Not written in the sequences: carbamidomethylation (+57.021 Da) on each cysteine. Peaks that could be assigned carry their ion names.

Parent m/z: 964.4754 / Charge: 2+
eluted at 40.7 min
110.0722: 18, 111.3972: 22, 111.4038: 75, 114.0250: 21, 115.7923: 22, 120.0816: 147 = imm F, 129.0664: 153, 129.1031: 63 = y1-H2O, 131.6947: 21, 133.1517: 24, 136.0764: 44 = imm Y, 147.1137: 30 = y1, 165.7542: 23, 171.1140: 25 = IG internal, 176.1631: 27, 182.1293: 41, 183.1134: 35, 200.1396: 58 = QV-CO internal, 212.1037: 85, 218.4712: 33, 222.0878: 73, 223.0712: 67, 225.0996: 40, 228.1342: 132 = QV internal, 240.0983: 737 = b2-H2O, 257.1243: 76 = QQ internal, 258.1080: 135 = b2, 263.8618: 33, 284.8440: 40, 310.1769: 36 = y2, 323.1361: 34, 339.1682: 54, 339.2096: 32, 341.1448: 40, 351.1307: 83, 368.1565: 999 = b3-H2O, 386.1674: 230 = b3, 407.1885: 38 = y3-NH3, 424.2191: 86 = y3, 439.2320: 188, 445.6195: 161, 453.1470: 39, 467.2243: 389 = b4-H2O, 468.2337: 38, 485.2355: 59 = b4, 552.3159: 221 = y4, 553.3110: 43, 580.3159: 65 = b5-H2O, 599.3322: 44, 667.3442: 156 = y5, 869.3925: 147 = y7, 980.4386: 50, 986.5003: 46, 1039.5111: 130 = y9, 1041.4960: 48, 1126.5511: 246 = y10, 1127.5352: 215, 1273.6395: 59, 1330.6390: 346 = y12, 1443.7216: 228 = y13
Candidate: EQQVIGFSGLSDDKNYK
Match confidence: 99%
Competing matches: none found
Modifications: none
Molecular formula: C84H130N22O30
Share of listed intensity explained: 70%
Backbone bonds with an ion: 12 of 16
Source protein: BAG family molecular chaperone regulator 5 (BAG5, Q9UL15)
Location: 24-40
Organism: Homo sapiens
Precursor neutral mass: 1926.936 Da
Residues whose order the peaks leave open: E1-Q2, G6-F7, G9-L10, S11-D12

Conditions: The biological material was derived from Homo sapiens. Method used for fragmentation: HCD.